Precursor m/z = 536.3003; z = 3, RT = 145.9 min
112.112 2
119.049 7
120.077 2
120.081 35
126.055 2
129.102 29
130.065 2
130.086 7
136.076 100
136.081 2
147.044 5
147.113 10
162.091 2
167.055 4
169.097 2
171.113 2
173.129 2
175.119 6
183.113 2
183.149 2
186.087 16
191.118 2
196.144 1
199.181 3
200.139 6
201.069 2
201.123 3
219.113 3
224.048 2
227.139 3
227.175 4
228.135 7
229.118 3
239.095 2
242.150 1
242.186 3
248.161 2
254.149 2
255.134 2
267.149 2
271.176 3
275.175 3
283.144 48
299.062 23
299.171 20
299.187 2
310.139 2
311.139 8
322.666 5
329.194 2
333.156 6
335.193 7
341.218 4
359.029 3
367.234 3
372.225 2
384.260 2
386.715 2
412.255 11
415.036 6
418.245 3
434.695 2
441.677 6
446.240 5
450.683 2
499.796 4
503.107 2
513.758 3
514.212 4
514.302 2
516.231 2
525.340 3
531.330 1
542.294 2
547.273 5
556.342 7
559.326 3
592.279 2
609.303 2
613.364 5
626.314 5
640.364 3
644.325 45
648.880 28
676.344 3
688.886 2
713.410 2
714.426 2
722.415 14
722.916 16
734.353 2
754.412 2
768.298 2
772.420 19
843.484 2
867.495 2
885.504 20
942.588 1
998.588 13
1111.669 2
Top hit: YFANLLIKPPDSTK
Assignment confidence: 99%
PTMs: none
Chemical formula: C76H119N17O21
Calculated monoisotopic mass: 1605.8766 Da
Bond coverage: 12 of 13
Observed mass: 1605.879 Da
Identified fragments:
* 120.08 = imm. F
* 129.10 = y1-H2O
* 130.09 = y1-NH3
* 136.08 = imm. Y
* 147.11 = y1
* 186.09 = int(AN)
* 191.12 = int(FA-CO)
* 199.18 = int(LL-CO)
* 200.14 = int(NL-CO)
* 219.11 = int(FA)
* 227.18 = int(LL)
* 228.14 = int(NL)
* 242.19 = int(IK)
* 248.16 = y2
* 283.14 = a2
* 299.17 = int(ANL)
* 310.14 = int(PPD)
* 311.14 = b2
* 322.67 = y6(2+)
* 333.16 = int(FAN)
* 335.19 = y3
* 341.22 = int(NLL)
* 386.72 = y7(2+)
* 412.26 = int(ANLL)
* 446.24 = int(FANL)
* 499.80 = y9(2+)
* 547.27 = y5
* 556.34 = y10(2+)
* 592.28 = b5-NH3
* 609.30 = b5
* 613.36 = y11(2+)
* 626.31 = y6-H2O
* 640.36 = y12-NH3(2+)
* 644.33 = y6
* 648.88 = y12(2+)
* 713.41 = y13-H2O(2+)
* 722.42 = y13(2+)
* 722.92 = y13(2+) M+1
* 754.41 = y7-H2O
* 772.42 = y7
* 867.50 = y8-H2O
* 885.50 = y8
* 998.59 = y9
* 1111.67 = y10

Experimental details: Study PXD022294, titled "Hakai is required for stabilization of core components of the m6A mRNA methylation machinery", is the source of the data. The specimen is from Drosophila melanogaster. Digestion enzyme: trypsin. The spectra come from Q Exactive Plus, and fragmentation was by HCD.